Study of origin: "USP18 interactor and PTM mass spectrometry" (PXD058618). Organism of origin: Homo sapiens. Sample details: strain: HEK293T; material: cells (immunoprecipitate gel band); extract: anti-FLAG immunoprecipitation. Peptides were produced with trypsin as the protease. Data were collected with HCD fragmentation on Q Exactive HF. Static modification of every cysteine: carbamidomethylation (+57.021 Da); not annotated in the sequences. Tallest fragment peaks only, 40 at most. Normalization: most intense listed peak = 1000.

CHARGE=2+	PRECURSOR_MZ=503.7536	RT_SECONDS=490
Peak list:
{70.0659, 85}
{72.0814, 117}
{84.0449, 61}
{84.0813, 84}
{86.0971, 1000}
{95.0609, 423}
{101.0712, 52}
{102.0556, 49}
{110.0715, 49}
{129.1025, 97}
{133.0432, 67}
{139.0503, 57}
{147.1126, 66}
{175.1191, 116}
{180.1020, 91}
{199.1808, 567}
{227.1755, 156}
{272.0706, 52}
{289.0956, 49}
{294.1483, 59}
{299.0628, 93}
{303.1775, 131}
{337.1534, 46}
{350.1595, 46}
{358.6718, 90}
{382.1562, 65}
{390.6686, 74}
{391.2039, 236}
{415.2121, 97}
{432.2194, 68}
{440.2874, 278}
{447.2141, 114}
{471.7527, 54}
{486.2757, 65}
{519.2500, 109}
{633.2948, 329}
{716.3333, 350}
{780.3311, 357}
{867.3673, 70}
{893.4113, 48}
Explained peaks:
m/z 84.0449: immonium E-18
m/z 86.0971: immonium L/I
m/z 101.0712: immonium Q
m/z 102.0556: immonium E
m/z 175.1191: y1
m/z 199.1808: a2
m/z 227.1755: b2
m/z 303.1775: y2
m/z 358.6718: y6-64^2
m/z 382.1562: y6-17^2
m/z 390.6686: y6^2
m/z 415.2121: y7-64^2
m/z 432.2194: y3
m/z 447.2141: y7^2
m/z 471.7527: p-64^2
m/z 519.2500: y4
m/z 633.2948: y5
m/z 716.3333: y6-64
m/z 780.3311: y6
m/z 893.4113: y7
Proposed sequence: LLM[+15.9949]NSEQR (99%)
PTMs: oxidation on M3
Formula: C40H71N13O15S
Theoretical neutral mass: 1005.4913 Da
Bonds covered: 7 of 7
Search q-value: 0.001
Species: Homo sapiens
Residues the ladder does not order: none